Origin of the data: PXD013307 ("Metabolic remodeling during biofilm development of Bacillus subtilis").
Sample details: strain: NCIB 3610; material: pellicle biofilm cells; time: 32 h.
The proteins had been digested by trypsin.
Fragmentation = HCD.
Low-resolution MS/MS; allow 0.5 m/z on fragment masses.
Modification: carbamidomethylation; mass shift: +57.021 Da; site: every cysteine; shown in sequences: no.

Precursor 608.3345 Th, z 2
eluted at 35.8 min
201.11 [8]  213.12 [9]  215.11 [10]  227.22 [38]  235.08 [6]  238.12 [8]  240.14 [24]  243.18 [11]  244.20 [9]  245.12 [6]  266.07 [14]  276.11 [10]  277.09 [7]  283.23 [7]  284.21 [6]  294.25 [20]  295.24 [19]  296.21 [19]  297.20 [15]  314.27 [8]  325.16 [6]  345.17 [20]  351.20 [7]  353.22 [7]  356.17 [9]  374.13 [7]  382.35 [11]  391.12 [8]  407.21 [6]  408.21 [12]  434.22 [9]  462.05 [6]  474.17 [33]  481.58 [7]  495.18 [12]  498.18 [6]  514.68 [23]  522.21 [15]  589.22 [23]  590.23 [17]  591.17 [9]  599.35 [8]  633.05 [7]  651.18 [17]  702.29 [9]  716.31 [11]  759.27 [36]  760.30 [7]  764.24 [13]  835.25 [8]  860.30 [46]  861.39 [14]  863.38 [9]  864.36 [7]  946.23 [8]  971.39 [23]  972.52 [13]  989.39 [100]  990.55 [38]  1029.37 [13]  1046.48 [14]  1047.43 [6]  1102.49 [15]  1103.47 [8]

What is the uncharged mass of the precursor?
1214.654 Da, where the mass equals 2 times (m/z − 1.00728).

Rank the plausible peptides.
1) IIETGLDEGLR, probability 99%

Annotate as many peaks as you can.
227.22 (b2), 345.17 (y3), 356.17 (b3), 474.17 (y4), 495.18 (y9²⁺), 589.22 (y5), 702.29 (y6), 759.27 (y7), 760.30 (y7 iso1), 860.30 (y8), 861.39 (y8 iso1), 971.39 (y9-H2O), 972.52 (y9-H2O iso1), 989.39 (y9), 990.55 (y9 iso1), 1102.49 (y10), 1103.47 (y10 iso1)

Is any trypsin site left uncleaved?
No missed cleavages.

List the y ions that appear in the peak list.
y3, y4, y5, y6, y7, y8, y9 and y10.